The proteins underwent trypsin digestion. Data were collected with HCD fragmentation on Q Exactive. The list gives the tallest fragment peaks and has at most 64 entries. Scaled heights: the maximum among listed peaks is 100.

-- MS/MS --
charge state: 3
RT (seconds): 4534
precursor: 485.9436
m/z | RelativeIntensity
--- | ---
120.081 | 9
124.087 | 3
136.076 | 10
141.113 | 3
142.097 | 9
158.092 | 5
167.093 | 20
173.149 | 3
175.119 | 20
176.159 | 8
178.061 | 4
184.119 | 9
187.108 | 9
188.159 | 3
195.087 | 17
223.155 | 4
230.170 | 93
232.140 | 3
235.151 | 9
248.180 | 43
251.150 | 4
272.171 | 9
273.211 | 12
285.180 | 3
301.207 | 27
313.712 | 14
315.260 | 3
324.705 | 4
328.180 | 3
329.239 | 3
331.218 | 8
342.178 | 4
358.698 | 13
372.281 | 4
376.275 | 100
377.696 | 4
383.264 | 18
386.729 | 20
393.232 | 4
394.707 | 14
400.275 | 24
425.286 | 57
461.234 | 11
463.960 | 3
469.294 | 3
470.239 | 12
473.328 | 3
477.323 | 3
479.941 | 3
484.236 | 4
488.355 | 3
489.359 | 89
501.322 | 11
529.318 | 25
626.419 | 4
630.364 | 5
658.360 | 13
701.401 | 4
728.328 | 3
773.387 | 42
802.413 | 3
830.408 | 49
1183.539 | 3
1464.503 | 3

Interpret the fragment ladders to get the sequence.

From precursor m/z 485.9436 and charge 3+, the neutral mass comes to 1454.809 Da.

y series, reading in from the C-terminus, initial value water plus a proton (19.018):
y1 376.275: +357.257 = K(+229.16)
y2 489.359: +113.084 = L/I
y3 626.419: +137.060 = H
Last y ion to whole peptide (MH+): 829.40 = an unresolved gap

From a start of one proton (1.007), the b ions read from the N-terminal end:
b1 301.207: +300.200 = A with the terminal +229.16
b2 400.275: +99.068 = V
b3 529.318: +129.043 = E
b4 658.360: +129.042 = E
b5 773.387: +115.027 = D
b6 830.408: +57.021 = G
Step from the last b ion to MH+ less water: 607.40 = an unresolved gap

It matches (tmt)-AVEEDGHLK(tmt), which is 1454.813 Da by calculation. The masses do not tell L from I, so that choice is not read from the ladders.

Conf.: 99%
Fragment assignments:
| m/z | ion |
|---|---|
| 376.275 | y(1) |
| 230.170 | whole tag |
| 489.359 | y(2) |
| 830.408 | b(6) |
| 773.387 | b(5) |
| 301.207 | b(1) |
| 529.318 | b(3) |
| 400.275 | b(2) |
| 167.093 | internal GH-CO |
| 195.087 | internal GH |
| 313.712 | y(3)++ |
| 658.360 | b(4) |
| 273.211 | a(1) |
| 501.322 | a(3) |
| 630.364 | a(4) |
| 251.150 | internal HL |
| 223.155 | internal HL-CO |
| 626.419 | y(3) |
| 484.236 | b(7)++ |
| 372.281 | a(2) |
| 802.413 | a(6) |
| 479.941 | precursor-H2O+++ |